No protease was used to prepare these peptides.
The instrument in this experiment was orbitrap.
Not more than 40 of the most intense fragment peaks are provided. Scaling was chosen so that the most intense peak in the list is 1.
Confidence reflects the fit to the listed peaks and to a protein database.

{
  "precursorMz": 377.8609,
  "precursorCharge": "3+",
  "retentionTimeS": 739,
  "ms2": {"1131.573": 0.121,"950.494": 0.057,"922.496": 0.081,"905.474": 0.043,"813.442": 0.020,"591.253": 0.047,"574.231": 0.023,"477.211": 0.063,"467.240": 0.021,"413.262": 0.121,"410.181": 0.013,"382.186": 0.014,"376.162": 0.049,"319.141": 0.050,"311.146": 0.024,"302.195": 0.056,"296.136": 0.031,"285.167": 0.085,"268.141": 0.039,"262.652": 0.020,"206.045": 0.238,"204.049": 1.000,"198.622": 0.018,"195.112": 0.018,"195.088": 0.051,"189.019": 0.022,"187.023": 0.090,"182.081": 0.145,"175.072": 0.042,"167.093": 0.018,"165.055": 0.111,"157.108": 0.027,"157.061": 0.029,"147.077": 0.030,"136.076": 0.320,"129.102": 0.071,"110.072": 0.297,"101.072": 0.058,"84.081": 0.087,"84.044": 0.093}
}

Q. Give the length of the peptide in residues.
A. 9 amino acid residues.

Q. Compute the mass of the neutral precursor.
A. First m/z − 1.00728, then × 3: 1130.561 Da.

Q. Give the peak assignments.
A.
84.044 → imm. Q-NH3
84.081 → imm. K-NH3
101.072 → imm. Q
110.072 → imm. H
136.076 → imm. Y
182.081 → y1
198.622 → b3-NH3++
262.652 → b4-NH3++
268.141 → b2-NH3
285.167 → b2
296.136 → int TGH
319.141 → y2
376.162 → y3
410.181 → int NTGH
413.262 → b3
467.240 → b8-NH3++
477.211 → y4
574.231 → y5-NH3
591.253 → y5
813.442 → b7
922.496 → a8
950.494 → b8
1131.573 → parent

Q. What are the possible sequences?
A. RQKQNTGHY
Assignment confidence: high, 99%
Other contenders: nothing close

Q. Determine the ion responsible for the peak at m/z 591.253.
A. m/z 591.253 is labelled y5, which refers to the last 5 residues (NTGHY), charge 1+.

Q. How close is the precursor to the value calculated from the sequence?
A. Error in ppm: +2.4 (calculated m/z 377.8600).

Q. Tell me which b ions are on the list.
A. b2, b3, b7 and b8.

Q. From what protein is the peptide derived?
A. Tomoregulin-2 (TMEFF2, Q9UIK5), residues 353 to 361.